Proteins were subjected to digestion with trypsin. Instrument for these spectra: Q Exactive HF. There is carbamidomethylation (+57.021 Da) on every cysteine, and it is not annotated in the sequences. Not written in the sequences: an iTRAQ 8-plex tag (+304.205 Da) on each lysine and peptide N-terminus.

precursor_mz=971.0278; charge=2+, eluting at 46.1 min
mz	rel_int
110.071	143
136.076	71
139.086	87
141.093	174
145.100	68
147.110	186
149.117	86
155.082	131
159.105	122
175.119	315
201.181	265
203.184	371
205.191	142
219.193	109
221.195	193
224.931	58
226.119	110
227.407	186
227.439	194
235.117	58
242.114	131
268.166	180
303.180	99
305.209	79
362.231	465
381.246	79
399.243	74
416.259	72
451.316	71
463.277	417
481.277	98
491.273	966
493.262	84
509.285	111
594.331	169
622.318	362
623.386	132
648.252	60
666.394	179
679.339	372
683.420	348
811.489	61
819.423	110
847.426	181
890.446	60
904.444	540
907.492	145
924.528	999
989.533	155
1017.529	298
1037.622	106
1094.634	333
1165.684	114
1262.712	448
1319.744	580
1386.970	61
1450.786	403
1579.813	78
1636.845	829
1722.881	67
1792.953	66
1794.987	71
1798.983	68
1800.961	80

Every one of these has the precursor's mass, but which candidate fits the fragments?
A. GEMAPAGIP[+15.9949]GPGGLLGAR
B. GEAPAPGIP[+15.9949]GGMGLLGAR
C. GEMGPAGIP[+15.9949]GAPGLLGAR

The peptide is GEMGPAGIP[+15.9949]GAPGLLGAR (C). Number of matched b and y ions: 9 for A, 7 for B and 20 for C.

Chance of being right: 90%
What each peak is: y10 (924.528); b2 (491.273); y15 (1319.744); b7 (904.444); b1 (362.231); y14 (1262.712); a2 (463.277); y16 (1450.786); b4 (679.339); b3 (622.318); y7 (683.420); y12 (1094.634); y1 (175.119); b8 (1017.529); b6 (847.426); int(PGL) (268.166); y7-NH3 (666.394); a3 (594.331); a8 (989.533); y10-NH3 (907.492); int(GP) (155.082); int(P[+15.9949]GA) (242.114); y13 (1165.684); int(GPA) (226.119); y11 (1037.622); y3 (303.180); y17 (1579.813); y4 (416.259); y9 (811.489)